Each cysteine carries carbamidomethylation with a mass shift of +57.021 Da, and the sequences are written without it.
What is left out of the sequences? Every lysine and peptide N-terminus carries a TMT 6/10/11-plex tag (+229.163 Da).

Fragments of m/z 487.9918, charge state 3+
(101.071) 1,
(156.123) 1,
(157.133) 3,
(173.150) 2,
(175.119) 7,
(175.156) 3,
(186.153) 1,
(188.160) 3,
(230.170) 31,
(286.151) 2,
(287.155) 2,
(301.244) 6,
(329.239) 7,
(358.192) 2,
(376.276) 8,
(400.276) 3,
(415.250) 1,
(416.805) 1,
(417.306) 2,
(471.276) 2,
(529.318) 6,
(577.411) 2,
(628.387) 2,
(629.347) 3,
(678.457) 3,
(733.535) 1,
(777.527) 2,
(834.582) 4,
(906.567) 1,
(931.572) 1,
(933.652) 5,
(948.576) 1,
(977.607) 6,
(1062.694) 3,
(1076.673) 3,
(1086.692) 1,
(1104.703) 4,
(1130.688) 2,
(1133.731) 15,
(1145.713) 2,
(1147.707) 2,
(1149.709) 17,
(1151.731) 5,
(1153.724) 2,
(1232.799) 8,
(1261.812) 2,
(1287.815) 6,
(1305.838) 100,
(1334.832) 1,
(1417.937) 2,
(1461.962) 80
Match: VAEVTKK (prob. 0.99)
PTMs: only the fixed ones; Calculated mass: 1460.9535 Da; Precursor mass error: +0.0 ppm; Share of listed intensity explained: 45%; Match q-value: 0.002; From protein: Hydroxymethylglutaryl-CoA lyase, mitochondrial (HMGCL, P35914); Position in protein: 185-191; Species: Homo sapiens; Precursor neutral mass: 1460.954 Da; Stretches of unproven order: none
Peak labels: 1461.96 (parent), 230.17 (tag ion), 1133.73 (y6), 376.28 (y1), 329.24 (b1), 301.24 (a1), 529.32 (b3), 933.65 (y4), 834.58 (y3), 400.28 (b2), 1062.69 (y5), 628.39 (b4), 1086.69 (b6), 733.54 (y2)

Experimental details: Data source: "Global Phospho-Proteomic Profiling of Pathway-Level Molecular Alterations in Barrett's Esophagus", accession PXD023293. Organism(s): Homo sapiens. The proteins underwent trypsin digestion. Acquisition instrument: Q Exactive HF-X. Where isotope peaks gave a fragment's charge, it was converted to its singly charged m/z.